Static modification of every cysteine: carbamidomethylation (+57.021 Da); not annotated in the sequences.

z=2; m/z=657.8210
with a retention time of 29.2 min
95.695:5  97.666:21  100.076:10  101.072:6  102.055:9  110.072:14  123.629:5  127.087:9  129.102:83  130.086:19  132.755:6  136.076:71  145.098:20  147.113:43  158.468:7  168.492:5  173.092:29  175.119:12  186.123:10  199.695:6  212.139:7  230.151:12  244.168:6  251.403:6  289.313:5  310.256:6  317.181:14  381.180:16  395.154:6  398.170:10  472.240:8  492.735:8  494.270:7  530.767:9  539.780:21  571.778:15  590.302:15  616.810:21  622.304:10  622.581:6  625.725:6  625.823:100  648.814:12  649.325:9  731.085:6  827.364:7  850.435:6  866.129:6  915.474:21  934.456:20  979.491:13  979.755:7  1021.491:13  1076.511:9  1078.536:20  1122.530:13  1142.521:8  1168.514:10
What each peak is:
| m/z | ion |
|---|---|
| 147.11 | y1 |
| 381.18 | y3 |
| 850.44 | y7 |
| 979.49 | y8 |
| 571.78 | y9^2 |
| 622.30 | y10^2 |
| 173.09 | b2 |
| 934.46 | b8 |
| 1021.49 | b9 |
| 1168.51 | b10 |
| 129.10 | y1-H2O |
| 130.09 | y1-NH3 |
| 230.15 | y2-CH4SO |
| 317.18 | y3-CH4SO |
| 539.78 | y9-CH4SO^2 |
| 590.30 | y10-CH4SO^2 |
| 145.10 | a2 |
| 625.82 | parent-CH4SO^2 |
| 648.81 | parent-H2O^2 |
| 102.06 | imm(E) |
| 136.08 | imm(Y) |
Plausible peptides:
  ATYEERLASM(ox)K (prob. 99%)
Mods: oxidation on M10 | Monoisotopic mass: 1313.6286 Da | Error: -0.8 ppm | Intensity explained: 62% | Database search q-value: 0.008 | Neutral mass: 1313.627 Da | Stretches of unproven order: E5-A8

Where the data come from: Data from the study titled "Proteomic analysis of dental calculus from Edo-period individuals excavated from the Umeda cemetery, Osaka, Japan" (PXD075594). Conditions of this sample: organism: Homo sapiens; material: dental calculus (archaeological). Proteins were subjected to digestion with trypsin. Fragmentation: HCD; instrument: Q Exactive Plus.